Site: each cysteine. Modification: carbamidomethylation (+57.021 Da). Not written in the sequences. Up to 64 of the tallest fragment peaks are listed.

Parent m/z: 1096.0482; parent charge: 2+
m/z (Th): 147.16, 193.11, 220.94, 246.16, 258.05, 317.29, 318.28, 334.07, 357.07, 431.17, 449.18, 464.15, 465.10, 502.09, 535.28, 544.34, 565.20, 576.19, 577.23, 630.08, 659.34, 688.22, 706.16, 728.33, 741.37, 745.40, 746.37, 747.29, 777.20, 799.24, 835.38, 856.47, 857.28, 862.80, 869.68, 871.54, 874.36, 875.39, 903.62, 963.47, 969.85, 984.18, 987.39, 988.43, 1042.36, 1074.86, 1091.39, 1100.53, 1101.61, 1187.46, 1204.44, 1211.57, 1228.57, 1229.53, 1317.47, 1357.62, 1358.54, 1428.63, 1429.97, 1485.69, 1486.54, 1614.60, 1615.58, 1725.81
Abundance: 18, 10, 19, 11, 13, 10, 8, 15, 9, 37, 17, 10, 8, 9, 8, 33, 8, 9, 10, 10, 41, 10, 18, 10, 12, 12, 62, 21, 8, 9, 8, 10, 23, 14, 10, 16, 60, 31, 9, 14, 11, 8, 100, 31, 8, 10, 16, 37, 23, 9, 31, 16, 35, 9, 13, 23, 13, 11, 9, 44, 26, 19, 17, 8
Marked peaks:
y1+ +K	147.16
y2+ +V	246.16
y3+ +A	317.29
y4+ +N	431.17
y5+ +L	544.34
y6+ +N[+0.9840]	659.34
y7+ +S	746.37
y8+ +Q	874.36
y9+ +I	987.39
y10+ +I	1100.53
y11+ +Q	1228.57
y12+ +E	1357.62
y13+ +A	1428.63
y14+ +G	1485.69
y15+ +E	1614.60
b2+ +GY	220.94
b3+ +I	334.07
b4+ +D	449.18
b5+ +Q	577.23
b6+ +E	706.16
b9+ +GAE	963.47
b10+ +Q	1091.39
b11+ +I	1204.44
b12+ +I	1317.47
y7-H2O+	728.33
y8-NH3+	857.28
y11-NH3+	1211.57
y16-NH3+	1725.81
b6-H2O+	688.22
b7-H2O+	745.40
b11-NH3+	1187.46
a2+	193.11
y7+ 13C	747.29
y8+ 13C	875.39
y9+ 13C	988.43
y10+ 13C	1101.61
y11+ 13C	1229.53
y12+ 13C	1358.54
y14+ 13C	1486.54
y15+ 13C	1615.58
First choice: GYIDQEGAEQIIQSN[+0.9840]LNAVK 0.98
Modifications: deamidation on N15; Elemental formula: C94H151N25O35; Precursor error: +0.6 ppm; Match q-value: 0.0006; Protein match: Glutaconyl-CoA decarboxylase subunit alpha (gcdA, D6GTN3); Species: Filifactor alocis; Residues whose order the peaks leave open: G1-Y2

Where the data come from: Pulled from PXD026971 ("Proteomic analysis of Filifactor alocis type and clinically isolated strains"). The sample derives from Filifactor alocis. The sample: material: cells; medium: fastidious anaerobe agar; time: 3 days; extract: tryptic digest (PreOmics iST). The sample was digested using trypsin. Fragmentation: HCD; instrument: Orbitrap Fusion. Fragment m/z values are accurate only to about 0.5.